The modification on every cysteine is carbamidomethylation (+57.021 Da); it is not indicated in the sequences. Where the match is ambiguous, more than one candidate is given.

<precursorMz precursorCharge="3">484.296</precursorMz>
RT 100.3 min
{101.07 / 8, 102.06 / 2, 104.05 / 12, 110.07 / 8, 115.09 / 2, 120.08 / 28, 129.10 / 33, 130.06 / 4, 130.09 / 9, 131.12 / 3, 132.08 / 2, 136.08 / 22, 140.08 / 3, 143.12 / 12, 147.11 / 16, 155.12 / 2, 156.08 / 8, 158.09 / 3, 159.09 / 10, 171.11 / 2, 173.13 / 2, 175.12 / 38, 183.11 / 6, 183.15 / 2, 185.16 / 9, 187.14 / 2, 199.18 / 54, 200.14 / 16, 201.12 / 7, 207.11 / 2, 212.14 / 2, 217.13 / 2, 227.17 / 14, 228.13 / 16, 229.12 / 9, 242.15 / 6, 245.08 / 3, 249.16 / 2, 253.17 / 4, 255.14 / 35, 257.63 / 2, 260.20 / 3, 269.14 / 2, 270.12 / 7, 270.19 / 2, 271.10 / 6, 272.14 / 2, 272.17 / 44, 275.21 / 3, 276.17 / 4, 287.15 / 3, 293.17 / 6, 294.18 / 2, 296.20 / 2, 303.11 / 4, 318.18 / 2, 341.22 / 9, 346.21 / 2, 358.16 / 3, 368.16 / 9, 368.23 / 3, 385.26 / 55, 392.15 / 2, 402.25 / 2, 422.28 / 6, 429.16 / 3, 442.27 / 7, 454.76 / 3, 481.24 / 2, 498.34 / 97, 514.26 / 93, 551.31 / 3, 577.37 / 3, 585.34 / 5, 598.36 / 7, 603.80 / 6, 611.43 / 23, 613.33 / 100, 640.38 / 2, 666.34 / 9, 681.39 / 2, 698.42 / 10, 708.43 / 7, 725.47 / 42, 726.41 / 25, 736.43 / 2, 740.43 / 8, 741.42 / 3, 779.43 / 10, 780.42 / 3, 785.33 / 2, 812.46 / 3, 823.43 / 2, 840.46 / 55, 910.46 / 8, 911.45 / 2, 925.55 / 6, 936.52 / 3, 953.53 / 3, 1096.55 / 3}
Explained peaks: 102.06 (imm. E), 158.09 (y1-NH3), 175.12 (y1), 199.18 (int IL-CO), 200.14 (int IN-CO), 227.17 (int IL), 228.13 (int IN), 245.08 (int ED), 253.17 (b2-NH3), 255.14 (y2-NH3), 257.63 (b4++), 270.19 (b2), 272.17 (y2), 341.22 (int INI), 368.23 (y3-NH3), 385.26 (y3), 498.34 (y4), 514.26 (b4), 611.43 (y5), 613.33 (b5), 698.42 (a6), 708.43 (y6-NH3), 725.47 (y6), 726.41 (b6), 812.46 (a7), 823.43 (b7-NH3), 840.46 (b7), 925.55 (a8), 936.52 (b8-NH3), 953.53 (b8)
ID: IREDVINILIPR [50%] or IREDVLNILIPR [50%]
The sequence fits with Ile and with Leu.
Measured neutral mass: 1449.866 Da

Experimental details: Sample details: organism: human gut metagenome; material: feces. The proteins underwent trypsin digestion. Instrument of acquisition: Q Exactive HF.